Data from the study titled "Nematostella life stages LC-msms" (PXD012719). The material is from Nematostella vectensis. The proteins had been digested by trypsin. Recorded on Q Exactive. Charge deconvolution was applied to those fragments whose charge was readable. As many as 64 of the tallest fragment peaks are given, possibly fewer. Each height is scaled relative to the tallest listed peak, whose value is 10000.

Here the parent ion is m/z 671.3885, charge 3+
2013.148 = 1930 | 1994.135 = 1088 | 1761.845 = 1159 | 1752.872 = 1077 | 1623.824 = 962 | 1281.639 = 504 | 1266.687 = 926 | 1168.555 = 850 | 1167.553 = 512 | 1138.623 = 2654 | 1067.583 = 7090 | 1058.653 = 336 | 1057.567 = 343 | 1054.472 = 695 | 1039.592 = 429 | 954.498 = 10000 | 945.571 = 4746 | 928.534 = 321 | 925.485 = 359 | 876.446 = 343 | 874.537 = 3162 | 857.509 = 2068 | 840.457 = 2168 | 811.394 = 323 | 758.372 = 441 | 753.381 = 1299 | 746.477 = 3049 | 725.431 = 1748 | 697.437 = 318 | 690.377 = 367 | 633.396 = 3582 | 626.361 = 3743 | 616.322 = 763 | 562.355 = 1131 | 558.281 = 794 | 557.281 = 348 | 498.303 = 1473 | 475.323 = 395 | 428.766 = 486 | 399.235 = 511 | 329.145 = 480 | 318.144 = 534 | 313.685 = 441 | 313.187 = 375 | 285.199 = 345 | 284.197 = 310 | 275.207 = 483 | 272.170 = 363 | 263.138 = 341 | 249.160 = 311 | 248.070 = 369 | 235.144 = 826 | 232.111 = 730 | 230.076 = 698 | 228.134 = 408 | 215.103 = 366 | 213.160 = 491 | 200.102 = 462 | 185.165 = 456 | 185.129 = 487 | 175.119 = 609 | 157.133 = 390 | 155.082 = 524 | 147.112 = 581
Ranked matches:
1. RLEVQVDNLAQLASSLKK: 99%
Mods: none
Molecular formula: C87H154N26O28
Precursor mass error: +0.5 ppm
From protein: Uncharacterized protein (NEMVEDRAFT_v1g171362, A7SJR5)
Neutral mass: 2011.144 Da
Residues the ladder does not order: L2-E3, S15-L16
Peak annotations:
147.112,y1
157.133,internal-LA-CO
185.129,internal-LA
200.102,internal-AQ
215.103,internal-VD
228.134,internal-VQ
230.076,internal-DN
275.207,y2
313.187,internal-LAQ
313.685,b5^2+
329.145,internal-VDN
399.235,b3
428.766,y8-H2O^2+
475.323,y4
498.303,b4
562.355,y5
626.361,b5
633.396,y6
690.377,b12^2+
697.437,a6
725.431,b6
746.477,y7
840.457,b7
857.509,y8-NH3
874.537,y8
928.534,y17^2+
945.571,y9
954.498,b8
1039.592,a9
1058.653,y10
1067.583,b9
1138.623,b10
1266.687,b11